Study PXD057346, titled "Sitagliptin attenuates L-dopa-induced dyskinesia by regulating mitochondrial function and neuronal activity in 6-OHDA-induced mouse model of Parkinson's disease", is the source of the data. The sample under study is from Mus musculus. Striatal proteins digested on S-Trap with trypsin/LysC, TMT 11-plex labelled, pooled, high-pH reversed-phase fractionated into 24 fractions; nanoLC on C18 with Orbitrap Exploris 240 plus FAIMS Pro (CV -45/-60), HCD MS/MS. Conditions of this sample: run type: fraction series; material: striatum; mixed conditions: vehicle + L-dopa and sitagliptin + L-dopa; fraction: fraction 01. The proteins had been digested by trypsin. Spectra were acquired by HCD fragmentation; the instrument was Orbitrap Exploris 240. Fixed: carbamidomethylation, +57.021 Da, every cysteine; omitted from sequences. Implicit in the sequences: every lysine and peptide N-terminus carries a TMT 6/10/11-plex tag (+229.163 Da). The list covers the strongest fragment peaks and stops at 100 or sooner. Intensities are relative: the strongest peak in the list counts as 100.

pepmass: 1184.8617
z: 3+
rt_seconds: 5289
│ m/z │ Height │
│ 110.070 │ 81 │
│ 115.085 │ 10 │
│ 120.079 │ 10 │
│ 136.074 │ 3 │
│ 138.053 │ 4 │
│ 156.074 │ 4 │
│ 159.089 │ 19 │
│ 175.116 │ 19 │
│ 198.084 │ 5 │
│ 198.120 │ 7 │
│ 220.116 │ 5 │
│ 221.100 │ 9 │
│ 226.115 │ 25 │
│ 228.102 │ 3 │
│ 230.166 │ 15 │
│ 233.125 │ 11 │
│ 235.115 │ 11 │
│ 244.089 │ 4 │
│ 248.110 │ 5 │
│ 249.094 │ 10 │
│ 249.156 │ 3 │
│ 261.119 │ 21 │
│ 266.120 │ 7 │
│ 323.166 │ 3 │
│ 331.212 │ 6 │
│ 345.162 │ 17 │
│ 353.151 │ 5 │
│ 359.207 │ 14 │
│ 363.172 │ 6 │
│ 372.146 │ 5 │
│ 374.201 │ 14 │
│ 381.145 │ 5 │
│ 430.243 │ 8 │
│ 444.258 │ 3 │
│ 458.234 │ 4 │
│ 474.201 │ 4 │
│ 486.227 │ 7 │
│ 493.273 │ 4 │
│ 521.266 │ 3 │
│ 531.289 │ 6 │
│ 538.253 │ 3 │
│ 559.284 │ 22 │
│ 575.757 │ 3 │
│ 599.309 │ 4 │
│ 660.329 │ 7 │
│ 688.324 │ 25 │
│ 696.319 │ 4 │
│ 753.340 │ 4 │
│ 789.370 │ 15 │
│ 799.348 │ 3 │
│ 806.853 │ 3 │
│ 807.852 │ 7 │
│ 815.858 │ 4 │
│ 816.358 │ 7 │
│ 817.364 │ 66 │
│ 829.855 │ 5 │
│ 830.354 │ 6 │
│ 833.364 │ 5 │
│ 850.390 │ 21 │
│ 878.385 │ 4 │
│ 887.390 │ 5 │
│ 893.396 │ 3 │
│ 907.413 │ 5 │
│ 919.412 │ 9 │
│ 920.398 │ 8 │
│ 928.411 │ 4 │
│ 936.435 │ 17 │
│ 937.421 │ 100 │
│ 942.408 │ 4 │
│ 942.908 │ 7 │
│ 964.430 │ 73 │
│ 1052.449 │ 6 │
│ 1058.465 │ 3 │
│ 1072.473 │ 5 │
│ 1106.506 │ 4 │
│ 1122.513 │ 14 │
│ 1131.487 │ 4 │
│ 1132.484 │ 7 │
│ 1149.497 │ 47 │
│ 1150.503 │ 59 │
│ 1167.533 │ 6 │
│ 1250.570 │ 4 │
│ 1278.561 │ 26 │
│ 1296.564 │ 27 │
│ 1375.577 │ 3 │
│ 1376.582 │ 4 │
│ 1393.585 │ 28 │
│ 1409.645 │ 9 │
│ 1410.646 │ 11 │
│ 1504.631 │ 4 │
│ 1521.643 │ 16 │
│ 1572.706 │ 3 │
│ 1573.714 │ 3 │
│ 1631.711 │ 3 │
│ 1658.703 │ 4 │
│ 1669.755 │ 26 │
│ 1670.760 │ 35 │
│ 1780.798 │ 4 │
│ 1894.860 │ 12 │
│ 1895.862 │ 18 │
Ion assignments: 175.116 y1 +R; 226.115 y3^2 +FE; 538.253 y4 +S; 696.319 y6 +GT; 753.340 y7 +G; 850.390 y8 +P; 937.421 y9 +S; 1052.449 y10 +D; 1149.497 y11 +P; 1296.564 y12 +F; 1409.645 y13 +I; 1572.706 y14 +Y; 1669.755 y15 +P; 1894.860 y17 +PQ; 359.207 b1 +E; 430.243 b2 +A; 559.284 b3 +E; 688.324 b4 +E; 817.364 b5 +E; 964.430 b6 +F; 1150.503 b7 +W; 1278.561 b8 +Q; 1393.585 b9 +N[+0.9840]; 1521.643 b10 +Q; 1658.703 b11 +H; 829.855 b11^2; 878.385 b12^2 +P; 942.408 b13^2 +Q; 1072.473 b15^2 +PY; 261.119 y4-NH3^2; 833.364 y8-NH3; 919.412 y9-H2O; 920.398 y9-NH3; 1131.487 y11-H2O; 1780.798 y16-NH3; 799.348 b5-H2O; 1375.577 b9-H2O; 331.212 a1; 531.289 a3; 660.329 a4; 789.370 a5; 936.435 a6; 1122.513 a7; 1250.570 a8; 235.115 int HP; 244.089 int QN[+0.9840]; 266.120 int QH; 323.166 int PQP; 363.172 int QHP; 372.146 int QN[+0.9840]Q; 374.201 int PYI; 381.145 int N[+0.9840]QH; 486.227 int PQPY; 521.266 int PYIF; 599.309 int PQPYI; 110.070 imm. H; 120.079 imm. F; 136.074 imm. Y; 159.089 imm. W; 230.166 tag ion; 830.354 b11^2 iso1; 942.908 b13^2 iso1; 1376.582 b9-H2O iso1; 1410.646 y13 iso1; 1573.714 y14 iso1; 1670.760 y15 iso1; 1895.862 y17 iso1
Candidate peptides:
1. EAEEEFWQN[+0.9840]QHPQPYIFPDSPGGTSFER	0.95
Formula: C158[13C]4H223N38[15N]O52
Monoisotopic mass: 3551.6109 Da
Error: -13.4 ppm
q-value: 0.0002
Source protein: NADH dehydrogenase [ubiquinone] 1 beta subcomplex subunit 9 (Ndufb9, Q9CQJ8)
Order taken from the database: G23-T24, F26-E27